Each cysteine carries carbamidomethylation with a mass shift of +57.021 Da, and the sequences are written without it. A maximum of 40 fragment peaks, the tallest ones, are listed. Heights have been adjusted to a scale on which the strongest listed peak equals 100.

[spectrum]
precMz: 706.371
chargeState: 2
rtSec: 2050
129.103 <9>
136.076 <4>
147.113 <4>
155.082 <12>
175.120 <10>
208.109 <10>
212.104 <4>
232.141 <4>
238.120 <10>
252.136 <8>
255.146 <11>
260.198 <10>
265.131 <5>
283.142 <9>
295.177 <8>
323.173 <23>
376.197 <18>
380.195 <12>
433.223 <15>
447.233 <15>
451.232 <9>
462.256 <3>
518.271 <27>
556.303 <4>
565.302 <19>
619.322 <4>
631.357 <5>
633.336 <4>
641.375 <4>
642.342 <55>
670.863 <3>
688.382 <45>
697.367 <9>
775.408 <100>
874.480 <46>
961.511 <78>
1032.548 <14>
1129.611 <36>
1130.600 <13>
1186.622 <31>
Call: AGPGPASVSGLAAGSGR, probability 99%
PTMs: none; Elemental formula: C58H98N20O21; Calculated monoisotopic mass: 1410.7215 Da; Source protein: Uncharacterized protein KIAA2013 (KIAA2013, Q8IYS2); Position in protein: 167-183; Order not fixed by the main ion series: A1-G2, G14-S15
Annotated peaks:
GP internal	155.082
y1+	175.120
b3-H2O+	208.109
GPG internal	212.104
y2+	232.141
PGP internal	252.136
a4+	255.146
b4-H2O+	265.131
b4+	283.142
PGPA internal	323.173
y4+	376.197
b5+	380.195
b6-H2O+	433.223
y5+	447.233
b6+	451.232
y6+	518.271
y13-H2O++	556.303
y13++	565.302
b8-H2O+	619.322
y7+	631.357
y15-H2O++	633.336
y15++	642.342
y8+	688.382
parent-H2O++	697.367
y9+	775.408
y10+	874.480
y11+	961.511
y12+	1032.548
y13+	1129.611
y14+	1186.622

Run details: The sample was obtained from Homo sapiens. Fragmentation = HCD.